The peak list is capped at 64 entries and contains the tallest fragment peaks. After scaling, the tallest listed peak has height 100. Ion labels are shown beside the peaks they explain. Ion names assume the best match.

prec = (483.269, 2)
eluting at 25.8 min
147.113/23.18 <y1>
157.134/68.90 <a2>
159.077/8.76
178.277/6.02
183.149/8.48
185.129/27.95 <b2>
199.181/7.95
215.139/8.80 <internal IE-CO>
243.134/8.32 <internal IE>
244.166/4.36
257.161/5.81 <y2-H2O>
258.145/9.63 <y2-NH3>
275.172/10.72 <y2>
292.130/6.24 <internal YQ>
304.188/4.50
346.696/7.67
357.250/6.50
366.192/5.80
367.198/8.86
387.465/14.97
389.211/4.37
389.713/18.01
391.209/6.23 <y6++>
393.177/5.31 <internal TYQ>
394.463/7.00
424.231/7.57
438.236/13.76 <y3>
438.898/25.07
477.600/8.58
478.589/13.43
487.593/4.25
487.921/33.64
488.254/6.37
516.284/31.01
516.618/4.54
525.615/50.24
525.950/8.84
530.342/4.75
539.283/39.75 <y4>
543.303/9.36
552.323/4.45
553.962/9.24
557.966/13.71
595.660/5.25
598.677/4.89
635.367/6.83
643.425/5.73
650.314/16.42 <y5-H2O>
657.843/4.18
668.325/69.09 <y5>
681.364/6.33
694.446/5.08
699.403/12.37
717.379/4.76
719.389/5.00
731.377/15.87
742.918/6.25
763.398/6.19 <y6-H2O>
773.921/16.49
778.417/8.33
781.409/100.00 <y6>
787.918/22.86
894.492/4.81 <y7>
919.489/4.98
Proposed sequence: ALIETYQK 0.99
Mods: none
Formula: C44H72N10O14
Theoretical neutral mass: 964.5229 Da
Backbone bonds with an ion: 7 of 7
Protein match: Outer kinetochore KNL1 complex subunit KNL1 (KNL1, Q8NG31)
Location: 1763-1770
Protein's organism: Homo sapiens
Residues whose order the peaks leave open: none

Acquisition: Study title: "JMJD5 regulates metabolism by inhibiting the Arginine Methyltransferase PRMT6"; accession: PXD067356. The study's record names Homo sapiens and Mus musculus. Experimental condition: genotype: JMJD5 wild type. Enzyme used for proteolysis: trypsin. The measurements used Orbitrap Fusion Lumos as the mass spectrometer and HCD for fragmentation.